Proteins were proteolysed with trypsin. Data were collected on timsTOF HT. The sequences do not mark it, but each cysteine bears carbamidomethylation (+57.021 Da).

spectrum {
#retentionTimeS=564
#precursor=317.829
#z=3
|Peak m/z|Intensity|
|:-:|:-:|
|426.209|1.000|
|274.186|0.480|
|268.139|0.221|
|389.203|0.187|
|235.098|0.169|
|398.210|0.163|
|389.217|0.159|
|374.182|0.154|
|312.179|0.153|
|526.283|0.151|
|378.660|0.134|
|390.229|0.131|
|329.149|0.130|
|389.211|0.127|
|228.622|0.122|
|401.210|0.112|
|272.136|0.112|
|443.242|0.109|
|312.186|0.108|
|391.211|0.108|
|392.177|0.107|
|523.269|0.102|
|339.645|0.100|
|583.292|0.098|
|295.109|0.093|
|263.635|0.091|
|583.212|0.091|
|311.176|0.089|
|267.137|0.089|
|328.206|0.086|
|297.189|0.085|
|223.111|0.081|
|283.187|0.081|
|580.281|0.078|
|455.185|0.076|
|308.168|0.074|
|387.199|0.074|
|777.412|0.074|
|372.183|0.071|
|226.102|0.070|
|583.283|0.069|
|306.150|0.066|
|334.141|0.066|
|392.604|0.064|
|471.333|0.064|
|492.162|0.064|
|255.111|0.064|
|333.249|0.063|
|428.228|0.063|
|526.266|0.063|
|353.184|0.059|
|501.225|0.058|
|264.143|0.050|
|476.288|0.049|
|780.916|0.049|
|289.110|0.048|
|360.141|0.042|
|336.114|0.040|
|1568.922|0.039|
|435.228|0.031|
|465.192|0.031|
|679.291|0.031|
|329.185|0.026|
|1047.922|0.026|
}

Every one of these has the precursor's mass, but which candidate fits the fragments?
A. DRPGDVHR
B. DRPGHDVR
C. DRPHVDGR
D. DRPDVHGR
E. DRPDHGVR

B, sequence DRPGHDVR. Matched b and y ions per candidate: 5 for A, 7 for B, 2 for C, 3 for D and 4 for E.

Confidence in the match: 98%
Annotated peaks:
* 426.209 = b4
* 274.186 = y2
* 398.210 = a4
* 389.217 = y3
* 272.136 = b2
* 339.645 = b6 2+
* 583.292 = y5
* 372.183 = y3-NH3
* 255.111 = b2-NH3
* 526.266 = y4